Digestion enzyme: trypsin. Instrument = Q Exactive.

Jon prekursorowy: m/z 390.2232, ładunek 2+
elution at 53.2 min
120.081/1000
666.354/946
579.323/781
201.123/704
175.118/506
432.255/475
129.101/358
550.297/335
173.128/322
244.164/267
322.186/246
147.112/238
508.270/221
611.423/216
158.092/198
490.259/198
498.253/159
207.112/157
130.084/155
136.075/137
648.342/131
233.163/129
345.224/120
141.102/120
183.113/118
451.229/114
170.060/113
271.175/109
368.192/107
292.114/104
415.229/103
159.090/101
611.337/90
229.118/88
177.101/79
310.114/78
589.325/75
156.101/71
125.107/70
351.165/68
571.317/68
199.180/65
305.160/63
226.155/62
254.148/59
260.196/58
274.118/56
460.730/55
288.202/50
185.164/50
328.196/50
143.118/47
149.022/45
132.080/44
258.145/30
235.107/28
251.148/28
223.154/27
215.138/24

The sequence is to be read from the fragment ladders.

Precursor m/z = 390.2232, charge = 2+, neutral mass = 778.432 Da.

y series, read from the C-terminus, beginning at water plus a proton (19.018):
y1 175.118: +156.100 = R
y2 288.202: +113.084 = L/I
y3 345.224: +57.022 = G
y4 432.255: +87.031 = S
y5 579.323: +147.068 = F
y6 666.354: +87.031 = S
Final y -> MH+: 113.09 = L/I

We match the spectrum to LSFSGLR, calculated mass 778.434 Da. The ladders do not distinguish L from I.

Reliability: 0.99
Interpreted peaks: imm F at 120.081 | y1-NH3 at 158.092 | a2 at 173.128 | y1 at 175.118 | b2-H2O at 183.113 | b2 at 201.123 | internal SF-CO at 207.112 | internal SF at 235.107 | internal SGL at 258.145 | y2-NH3 at 271.175 | y2 at 288.202 | y3-NH3 at 328.196 | y3 at 345.224 | y4-NH3 at 415.229 | y4 at 432.255 | y5 at 579.323 | y6-H2O at 648.342 | y6 at 666.354